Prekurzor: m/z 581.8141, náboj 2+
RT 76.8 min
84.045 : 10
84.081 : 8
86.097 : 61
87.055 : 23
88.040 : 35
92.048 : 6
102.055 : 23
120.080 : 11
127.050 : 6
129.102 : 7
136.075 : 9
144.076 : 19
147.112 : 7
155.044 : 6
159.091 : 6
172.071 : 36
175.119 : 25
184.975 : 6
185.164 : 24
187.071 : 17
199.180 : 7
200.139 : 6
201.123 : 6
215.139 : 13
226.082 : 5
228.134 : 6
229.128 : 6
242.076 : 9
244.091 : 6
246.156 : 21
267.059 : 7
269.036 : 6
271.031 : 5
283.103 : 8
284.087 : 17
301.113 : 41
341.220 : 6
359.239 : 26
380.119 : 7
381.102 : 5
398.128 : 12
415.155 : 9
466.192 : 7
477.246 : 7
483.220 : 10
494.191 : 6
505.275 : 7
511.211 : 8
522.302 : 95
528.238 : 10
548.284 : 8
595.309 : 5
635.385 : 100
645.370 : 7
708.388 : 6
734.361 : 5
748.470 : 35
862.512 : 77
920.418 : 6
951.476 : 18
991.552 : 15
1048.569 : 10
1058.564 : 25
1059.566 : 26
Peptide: NGENLLYLAR
Chance of being right: 99%
Modifications: none
Calculated mass: 1161.6142 Da
Bond coverage: 9 of 9
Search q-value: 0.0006
Fragment matches: Imm-E-H2O (84.045); Imm-L/I (86.097); a1+ (87.055); Imm-E (102.055); Imm-Y (136.075); a2+ (144.076); b2-NH3+ (155.044); b2+ (172.071); y1+ (175.119); int. GE (187.071); int. NL-CO (200.139); int. EN-H2O (226.082); int. NL (228.134); y2-NH3+ (229.128); int. EN (244.091); y2+ (246.156); b3-H2O+ (283.103); b3-NH3+ (284.087); b3+ (301.113); y3+ (359.239); b4-NH3+ (398.128); b4+ (415.155); y4-NH3+ (505.275); b5-NH3+ (511.211); y4+ (522.302); b5+ (528.238); y5+ (635.385); y6+ (748.470); y7+ (862.512); y8+ (991.552); y9+ (1048.569)

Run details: Seawater sequentially filtered (10, 3, 0.2 µm); 0.2 µm filter proteins extracted, TCA precipitated, SDS-PAGE separated into 20 gel slices, in-gel trypsin digestion; label-free LC-MS/MS on Q Exactive. Experimental condition: organism: bacterioplankton community (unclassified bacteria); material: seawater, 0.2-3 µm filter fraction (free-living bacteria); setting: coastal North Sea, 1 m depth, spring phytoplankton bloom; time: sampling day 7; time of day: 9 pm (late); fraction: gel slice 20. Enzyme used for proteolysis: trypsin. Fragment spectra were generated by HCD and measured on Q Exactive.